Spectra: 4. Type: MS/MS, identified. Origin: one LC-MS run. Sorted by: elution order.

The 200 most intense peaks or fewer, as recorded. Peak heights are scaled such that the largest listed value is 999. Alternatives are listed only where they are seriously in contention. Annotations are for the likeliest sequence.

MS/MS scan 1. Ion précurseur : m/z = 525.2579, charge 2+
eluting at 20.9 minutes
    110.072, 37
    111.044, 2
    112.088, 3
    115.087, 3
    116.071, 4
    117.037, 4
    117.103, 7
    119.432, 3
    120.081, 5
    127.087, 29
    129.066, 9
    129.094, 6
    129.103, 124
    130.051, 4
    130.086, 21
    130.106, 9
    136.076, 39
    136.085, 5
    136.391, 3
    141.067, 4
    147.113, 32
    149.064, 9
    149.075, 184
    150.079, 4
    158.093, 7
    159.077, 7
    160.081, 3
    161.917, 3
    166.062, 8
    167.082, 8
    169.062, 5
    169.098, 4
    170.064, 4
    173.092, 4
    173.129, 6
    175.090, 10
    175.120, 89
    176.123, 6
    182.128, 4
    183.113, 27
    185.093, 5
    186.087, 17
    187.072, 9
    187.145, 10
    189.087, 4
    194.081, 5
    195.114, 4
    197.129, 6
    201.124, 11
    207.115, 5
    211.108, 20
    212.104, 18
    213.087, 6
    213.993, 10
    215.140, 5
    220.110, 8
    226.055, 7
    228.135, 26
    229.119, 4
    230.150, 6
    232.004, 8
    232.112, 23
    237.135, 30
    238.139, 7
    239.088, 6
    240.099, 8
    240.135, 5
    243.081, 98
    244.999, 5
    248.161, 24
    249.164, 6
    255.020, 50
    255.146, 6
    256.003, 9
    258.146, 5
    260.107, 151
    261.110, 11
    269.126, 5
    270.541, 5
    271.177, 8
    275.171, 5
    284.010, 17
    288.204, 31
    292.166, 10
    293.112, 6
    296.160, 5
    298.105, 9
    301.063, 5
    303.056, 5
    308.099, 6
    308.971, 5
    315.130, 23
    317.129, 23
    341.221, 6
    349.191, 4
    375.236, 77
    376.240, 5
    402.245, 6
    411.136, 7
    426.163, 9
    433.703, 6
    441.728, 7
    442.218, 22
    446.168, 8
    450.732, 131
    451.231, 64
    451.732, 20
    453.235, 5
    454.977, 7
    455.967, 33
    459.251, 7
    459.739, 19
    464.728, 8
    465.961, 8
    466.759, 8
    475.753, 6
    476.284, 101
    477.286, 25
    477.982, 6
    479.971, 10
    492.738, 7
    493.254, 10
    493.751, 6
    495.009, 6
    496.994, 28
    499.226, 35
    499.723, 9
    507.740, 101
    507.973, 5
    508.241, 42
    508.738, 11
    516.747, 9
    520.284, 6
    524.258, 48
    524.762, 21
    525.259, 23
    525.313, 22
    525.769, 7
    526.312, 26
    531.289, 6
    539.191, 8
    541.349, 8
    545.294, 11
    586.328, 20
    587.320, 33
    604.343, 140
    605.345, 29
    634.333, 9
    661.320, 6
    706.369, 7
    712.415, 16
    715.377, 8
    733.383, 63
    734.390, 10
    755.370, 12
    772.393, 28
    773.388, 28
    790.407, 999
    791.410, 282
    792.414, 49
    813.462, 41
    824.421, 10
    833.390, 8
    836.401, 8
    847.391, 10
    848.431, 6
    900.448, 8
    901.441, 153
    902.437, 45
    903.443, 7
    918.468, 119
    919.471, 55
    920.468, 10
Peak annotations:
imm R-NH3: 112.088
y1-NH3+: 158.093
internal-GE-CO: 159.077
internal-GE-H2O: 169.062
internal-SI-CO: 173.129
y1+: 175.120
y1+ isotope: 176.123
internal-SI-H2O: 183.113
internal-QG: 186.087
internal-GE: 187.072
internal-TS: 189.087
internal-SI: 201.124
a2+: 232.112
b2-NH3+: 243.081
b2+: 260.107
b2+ isotope: 261.110
y2-NH3+: 271.177
y2+: 288.204
internal-QGE: 315.130
b3+: 317.129
y3+: 375.236
y3+ isotope: 376.240
b4+: 446.168
y8-H2O++: 450.732
y8-H2O++ isotope: 451.231
y8-H2O++ 2nd isotope: 451.732
y8++: 459.739
y4+: 476.284
y4+ isotope: 477.286
p-NH3++: 516.747
p++: 525.259
y5-H2O+: 586.328
y5-NH3+: 587.320
y5+: 604.343
y5+ isotope: 605.345
y6-H2O+: 715.377
y6+: 733.383
y6+ isotope: 734.390
y7-H2O+: 772.393
y7+: 790.407
y7+ isotope: 791.410
y7+ 2nd isotope: 792.414
y8-H2O+: 900.448
y8-NH3+: 901.441
y8-NH3+ isotope: 902.437
y8-NH3+ 2nd isotope: 903.443
y8+: 918.468
y8+ isotope: 919.471
y8+ 2nd isotope: 920.468
Top hit: MQGEQTSIR (confidence 99%)
Monoisotopic mass: 1048.4971 Da
Bond coverage: 8 of 8
From protein: Kelch-like protein 34 (KLHL34, Q8N239)
Organism: Homo sapiens

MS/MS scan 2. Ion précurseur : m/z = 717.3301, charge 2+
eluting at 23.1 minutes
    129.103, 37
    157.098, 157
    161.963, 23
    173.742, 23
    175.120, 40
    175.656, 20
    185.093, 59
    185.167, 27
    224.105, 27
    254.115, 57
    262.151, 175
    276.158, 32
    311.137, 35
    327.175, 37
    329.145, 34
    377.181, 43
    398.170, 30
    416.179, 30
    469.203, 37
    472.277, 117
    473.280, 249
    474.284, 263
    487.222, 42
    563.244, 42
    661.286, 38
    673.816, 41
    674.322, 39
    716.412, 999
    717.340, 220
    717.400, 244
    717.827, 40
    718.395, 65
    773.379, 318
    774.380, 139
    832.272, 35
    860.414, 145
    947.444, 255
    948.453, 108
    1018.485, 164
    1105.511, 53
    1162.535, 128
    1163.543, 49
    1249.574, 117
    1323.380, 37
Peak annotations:
a2+: 157.098
y1+: 175.120
b2+: 185.093
b3-H2O+: 254.115
y2+: 262.151
b4-H2O+: 311.137
b4+: 329.145
y3+: 377.181
b5-H2O+: 398.170
b5+: 416.179
b6-H2O+: 469.203
b6+: 487.222
y5+: 563.244
b8+: 661.286
y14++: 673.816
y14++ isotope: 674.322
y7+: 773.379
y7+ isotope: 774.380
y8+: 860.414
y9+: 947.444
y9+ isotope: 948.453
y10+: 1018.485
y11+: 1105.511
y12+: 1162.535
y12+ isotope: 1163.543
y13+: 1249.574
Top hit: SPSGSASSPLADDSR (confidence 99%)
Monoisotopic mass: 1432.6430 Da
Bond coverage: 12 of 14
From protein: Kelch-like protein 34 (KLHL34, Q8N239)
Organism: Homo sapiens

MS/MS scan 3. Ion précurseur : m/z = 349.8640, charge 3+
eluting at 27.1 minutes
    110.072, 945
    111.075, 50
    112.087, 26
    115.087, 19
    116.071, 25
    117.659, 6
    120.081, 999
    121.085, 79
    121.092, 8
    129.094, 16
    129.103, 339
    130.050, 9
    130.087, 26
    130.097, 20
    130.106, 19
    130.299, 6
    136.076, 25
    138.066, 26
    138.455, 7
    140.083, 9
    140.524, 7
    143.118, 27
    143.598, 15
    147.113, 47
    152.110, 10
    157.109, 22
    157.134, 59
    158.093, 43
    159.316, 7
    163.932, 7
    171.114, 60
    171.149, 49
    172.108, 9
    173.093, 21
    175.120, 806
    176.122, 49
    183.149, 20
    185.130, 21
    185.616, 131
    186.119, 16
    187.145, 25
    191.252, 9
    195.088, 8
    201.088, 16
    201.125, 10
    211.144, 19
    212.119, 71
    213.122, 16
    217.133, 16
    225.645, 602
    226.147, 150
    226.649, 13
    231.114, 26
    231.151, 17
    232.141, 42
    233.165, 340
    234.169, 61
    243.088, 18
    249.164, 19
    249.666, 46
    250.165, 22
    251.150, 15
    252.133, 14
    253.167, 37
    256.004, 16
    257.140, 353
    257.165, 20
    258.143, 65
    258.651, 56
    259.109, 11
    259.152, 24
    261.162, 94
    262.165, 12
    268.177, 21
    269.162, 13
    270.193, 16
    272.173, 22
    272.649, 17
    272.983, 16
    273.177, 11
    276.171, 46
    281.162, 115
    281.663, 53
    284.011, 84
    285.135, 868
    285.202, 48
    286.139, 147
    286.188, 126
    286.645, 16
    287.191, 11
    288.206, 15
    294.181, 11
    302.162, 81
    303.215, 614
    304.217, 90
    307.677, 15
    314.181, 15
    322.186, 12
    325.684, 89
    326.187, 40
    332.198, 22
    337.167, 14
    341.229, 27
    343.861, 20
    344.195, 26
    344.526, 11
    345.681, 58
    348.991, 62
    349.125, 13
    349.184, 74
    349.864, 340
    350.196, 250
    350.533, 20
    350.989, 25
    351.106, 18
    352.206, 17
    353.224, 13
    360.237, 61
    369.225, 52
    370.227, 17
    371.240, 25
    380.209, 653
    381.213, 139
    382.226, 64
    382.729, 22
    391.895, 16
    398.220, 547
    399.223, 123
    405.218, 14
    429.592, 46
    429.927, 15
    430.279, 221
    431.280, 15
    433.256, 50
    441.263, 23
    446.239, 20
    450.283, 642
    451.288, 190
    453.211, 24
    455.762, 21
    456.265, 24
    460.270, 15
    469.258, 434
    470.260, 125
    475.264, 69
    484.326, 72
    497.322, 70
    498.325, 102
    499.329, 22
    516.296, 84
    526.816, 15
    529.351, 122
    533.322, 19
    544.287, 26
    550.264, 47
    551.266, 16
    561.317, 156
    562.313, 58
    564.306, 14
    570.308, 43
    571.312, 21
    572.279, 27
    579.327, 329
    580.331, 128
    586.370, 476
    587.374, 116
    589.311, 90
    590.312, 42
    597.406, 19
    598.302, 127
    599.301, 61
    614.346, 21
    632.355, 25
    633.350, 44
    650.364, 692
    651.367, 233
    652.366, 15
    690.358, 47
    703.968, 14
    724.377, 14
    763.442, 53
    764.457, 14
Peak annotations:
imm H: 110.072
imm H isotope: 111.075
imm R-NH3: 112.087
imm F: 120.081
imm F isotope: 121.085
y2-NH3++: 143.598
y2++: 152.110
y1-H2O+: 157.109
internal-IA-CO: 157.134
y1-NH3+: 158.093
internal-AE-CO: 173.093
y1+: 175.120
y1+ isotope: 176.122
internal-IA: 185.130
internal-AE: 201.088
y3-NH3++: 217.133
y3++: 225.645
y3++ isotope: 226.147
y3++ 2nd isotope: 226.649
internal-FI-CO: 233.165
internal-FI-CO isotope: 234.169
a2+: 257.140
a2+ isotope: 258.143
internal-FI: 261.162
internal-FI isotope: 262.165
internal-FK: 276.171
y4-H2O++: 281.162
y4-H2O++ isotope: 281.663
b2+: 285.135
y2-H2O+: 285.202
b2+ isotope: 286.139
y2-NH3+: 286.188
y2-NH3+ isotope: 287.191
y2+: 303.215
y2+ isotope: 304.217
y5++: 325.684
y5++ isotope: 326.187
internal-FIA: 332.198
p-H2O+++: 343.861
p-H2O+++ isotope: 344.195
p-H2O+++ 2nd isotope: 344.526
p+++: 349.864
p+++ isotope: 350.196
p+++ 2nd isotope: 350.533
b3-H2O+: 380.209
b3-H2O+ isotope: 381.213
y6++: 382.226
y6++ isotope: 382.729
b3+: 398.220
b3+ isotope: 399.223
y3-NH3+: 433.256
a4+: 441.263
y3+: 450.283
y3+ isotope: 451.288
y7++: 455.762
y7++ isotope: 456.265
b4+: 469.258
b4+ isotope: 470.260
y4-H2O+: 561.317
a5+: 570.308
a5+ isotope: 571.312
y4+: 579.327
y4+ isotope: 580.331
b5+: 598.302
b5+ isotope: 599.301
y5-H2O+: 632.355
y5+: 650.364
y5+ isotope: 651.367
y5+ 2nd isotope: 652.366
y6+: 763.442
Top hit: HFIAEFKR (confidence 99%)
Monoisotopic mass: 1046.5661 Da
Bond coverage: 7 of 7
From protein: Heat shock cognate 71 kDa protein (HSPA8, P11142)
Organism: Homo sapiens

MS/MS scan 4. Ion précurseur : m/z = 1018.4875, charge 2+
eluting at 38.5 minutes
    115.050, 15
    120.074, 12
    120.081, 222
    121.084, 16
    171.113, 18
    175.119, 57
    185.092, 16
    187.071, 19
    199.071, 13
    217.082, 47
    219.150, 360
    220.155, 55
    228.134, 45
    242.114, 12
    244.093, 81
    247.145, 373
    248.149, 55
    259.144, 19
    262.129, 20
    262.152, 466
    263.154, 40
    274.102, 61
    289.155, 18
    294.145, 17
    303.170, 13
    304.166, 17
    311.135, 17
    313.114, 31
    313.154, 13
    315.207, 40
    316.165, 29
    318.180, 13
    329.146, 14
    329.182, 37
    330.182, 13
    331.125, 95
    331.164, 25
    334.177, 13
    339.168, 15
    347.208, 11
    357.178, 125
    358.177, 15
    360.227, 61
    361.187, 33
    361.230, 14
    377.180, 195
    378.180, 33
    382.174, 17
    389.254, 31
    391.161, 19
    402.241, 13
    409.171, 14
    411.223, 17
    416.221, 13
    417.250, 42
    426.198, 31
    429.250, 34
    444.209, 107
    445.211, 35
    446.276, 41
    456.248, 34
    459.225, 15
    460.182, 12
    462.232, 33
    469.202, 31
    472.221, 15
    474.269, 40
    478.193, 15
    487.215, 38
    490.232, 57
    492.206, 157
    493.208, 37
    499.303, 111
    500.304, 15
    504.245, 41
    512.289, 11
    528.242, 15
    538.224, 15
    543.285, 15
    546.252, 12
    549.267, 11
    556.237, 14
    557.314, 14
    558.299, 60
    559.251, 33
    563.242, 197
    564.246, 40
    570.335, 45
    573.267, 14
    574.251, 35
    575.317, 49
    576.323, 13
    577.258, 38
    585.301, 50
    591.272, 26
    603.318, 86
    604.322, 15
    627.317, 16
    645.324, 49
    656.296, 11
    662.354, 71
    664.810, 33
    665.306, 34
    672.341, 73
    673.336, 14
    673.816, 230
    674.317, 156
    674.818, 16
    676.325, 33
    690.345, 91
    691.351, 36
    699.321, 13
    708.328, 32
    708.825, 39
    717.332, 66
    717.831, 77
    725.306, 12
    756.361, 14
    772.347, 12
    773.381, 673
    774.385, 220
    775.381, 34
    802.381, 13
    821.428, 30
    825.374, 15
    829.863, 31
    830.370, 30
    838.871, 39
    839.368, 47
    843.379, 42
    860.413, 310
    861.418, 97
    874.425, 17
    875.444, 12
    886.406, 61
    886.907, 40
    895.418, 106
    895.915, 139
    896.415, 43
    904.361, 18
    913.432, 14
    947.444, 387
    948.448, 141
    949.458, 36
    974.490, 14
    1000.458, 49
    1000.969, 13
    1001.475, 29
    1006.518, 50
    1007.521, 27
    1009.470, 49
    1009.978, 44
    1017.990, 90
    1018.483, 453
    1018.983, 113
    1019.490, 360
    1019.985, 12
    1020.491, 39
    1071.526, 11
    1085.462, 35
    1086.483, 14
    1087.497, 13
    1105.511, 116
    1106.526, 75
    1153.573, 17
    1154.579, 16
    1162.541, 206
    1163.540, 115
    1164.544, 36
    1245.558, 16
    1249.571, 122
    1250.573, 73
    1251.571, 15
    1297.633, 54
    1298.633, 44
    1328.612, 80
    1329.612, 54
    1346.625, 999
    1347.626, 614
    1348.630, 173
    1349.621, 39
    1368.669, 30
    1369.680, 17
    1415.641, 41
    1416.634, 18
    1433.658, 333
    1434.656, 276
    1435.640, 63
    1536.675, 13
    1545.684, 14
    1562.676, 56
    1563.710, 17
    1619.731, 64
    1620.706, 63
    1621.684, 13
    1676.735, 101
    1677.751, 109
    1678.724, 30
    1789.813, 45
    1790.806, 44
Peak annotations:
internal-GG: 115.050
imm F: 120.081
imm F isotope: 121.084
internal-LG: 171.113
y1+: 175.119
internal-SP: 185.092
internal-GE: 187.071
internal-ES-H2O: 199.071
internal-ES: 217.082
a2+: 219.150
a2+ isotope: 220.155
internal-LGG: 228.134
internal-PSG: 242.114
internal-GGE: 244.093
b2+: 247.145
b2+ isotope: 248.149
y2+: 262.152
y2+ isotope: 263.154
internal-GES: 274.102
internal-SPSG: 329.146
internal-GGES: 331.125
internal-LGGE: 357.178
b3+: 360.227
b3+ isotope: 361.230
y3+: 377.180
y3+ isotope: 378.180
a4+: 389.254
b4+: 417.250
a5+: 446.276
b5+: 474.269
internal-PSGSAS: 487.215
y4+: 492.206
y4+ isotope: 493.208
y5+: 563.242
y5+ isotope: 564.246
y12-NH3++: 573.267
a6+: 575.317
a6+ isotope: 576.323
b6-H2O+: 585.301
b6+: 603.318
b6+ isotope: 604.322
a7+: 662.354
y14-H2O++: 664.810
y14-NH3++: 665.306
b7-H2O+: 672.341
y14++: 673.816
y14++ isotope: 674.317
y14++ 2nd isotope: 674.818
y6+: 676.325
b7+: 690.345
b7+ isotope: 691.351
y15-H2O++: 708.328
y15-NH3++: 708.825
y15++: 717.332
y15++ isotope: 717.831
y7-NH3+: 756.361
y7+: 773.381
y7+ isotope: 774.385
y18-H2O++: 829.863
y18-H2O++ isotope: 830.370
y18++: 838.871
y18++ isotope: 839.368
y8-NH3+: 843.379
y8+: 860.413
y8+ isotope: 861.418
b9+: 874.425
y19-H2O++: 886.406
y19-H2O++ isotope: 886.907
y19++: 895.418
y19++ isotope: 895.915
y19++ 2nd isotope: 896.415
b10-H2O+: 913.432
y9+: 947.444
y9+ isotope: 948.448
y9+ 2nd isotope: 949.458
p-H2O++: 1009.470
p-H2O++ isotope: 1009.978
p++: 1018.483
p++ isotope: 1018.983
b12-H2O+: 1071.526
y11+: 1105.511
y12+: 1162.541
y12+ isotope: 1163.540
y12+ 2nd isotope: 1164.544
b14-H2O+: 1245.558
y13+: 1249.571
y13+ isotope: 1250.573
y13+ 2nd isotope: 1251.571
y14-H2O+: 1328.612
y14-H2O+ isotope: 1329.612
y14+: 1346.625
y14+ isotope: 1347.626
y14+ 2nd isotope: 1348.630
y15-H2O+: 1415.641
y15-H2O+ isotope: 1416.634
y15+: 1433.658
y15+ isotope: 1434.656
y16-NH3+: 1545.684
y16+: 1562.676
y17+: 1619.731
y18+: 1676.735
y18+ isotope: 1677.751
y19+: 1789.813
y19+ isotope: 1790.806
Top hit: FVLGGESPSGSASSPLADDSR (confidence 99%)
Monoisotopic mass: 2034.9494 Da
Bond coverage: 18 of 20
From protein: Kelch-like protein 34 (KLHL34, Q8N239)
Organism: Homo sapiens

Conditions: The specimen is from Homo sapiens. MS/MS fragmentation: HCD.